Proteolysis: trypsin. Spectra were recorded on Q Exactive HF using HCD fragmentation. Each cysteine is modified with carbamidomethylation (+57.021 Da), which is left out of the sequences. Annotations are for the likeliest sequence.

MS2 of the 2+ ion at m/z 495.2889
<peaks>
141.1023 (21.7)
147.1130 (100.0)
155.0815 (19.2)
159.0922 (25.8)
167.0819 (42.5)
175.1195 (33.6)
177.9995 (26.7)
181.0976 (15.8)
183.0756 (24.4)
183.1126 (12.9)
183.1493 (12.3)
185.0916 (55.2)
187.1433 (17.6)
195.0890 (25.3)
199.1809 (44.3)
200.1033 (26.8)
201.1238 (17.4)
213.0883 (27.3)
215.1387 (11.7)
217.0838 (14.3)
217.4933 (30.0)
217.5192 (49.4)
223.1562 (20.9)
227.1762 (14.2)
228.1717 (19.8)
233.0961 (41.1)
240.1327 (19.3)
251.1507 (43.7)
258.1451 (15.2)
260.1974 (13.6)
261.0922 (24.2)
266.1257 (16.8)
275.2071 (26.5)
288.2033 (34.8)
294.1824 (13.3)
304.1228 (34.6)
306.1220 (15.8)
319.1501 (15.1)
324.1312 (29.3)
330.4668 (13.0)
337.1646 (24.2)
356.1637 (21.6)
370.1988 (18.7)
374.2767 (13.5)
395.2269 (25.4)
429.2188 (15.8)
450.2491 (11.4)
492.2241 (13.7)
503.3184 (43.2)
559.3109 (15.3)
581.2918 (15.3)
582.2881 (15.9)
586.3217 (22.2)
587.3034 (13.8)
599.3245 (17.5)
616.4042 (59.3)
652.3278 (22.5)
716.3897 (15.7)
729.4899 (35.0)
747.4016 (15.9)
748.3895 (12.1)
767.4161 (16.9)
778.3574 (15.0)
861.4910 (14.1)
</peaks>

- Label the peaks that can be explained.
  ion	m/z
y1 +K	147.1130
y2 +K	275.2071
y3 +V	374.2767
y4 +E	503.3184
y5 +L	616.4042
y6 +L	729.4899
b2 +EM	261.0922
b3-18	356.1637
a2	233.0961

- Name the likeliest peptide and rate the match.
  EMLLEVKK
Estimated confidence: almost certain, 99%
Probable second peptide in the scan: AQHLHQLAADTFK, 3+, precursor 493.93. Ions: b2 200.1033, y2 294.1824, b3 337.1646, y3 395.2269, b4 450.2491, y5 581.2918, b5 587.3034, y6 652.3278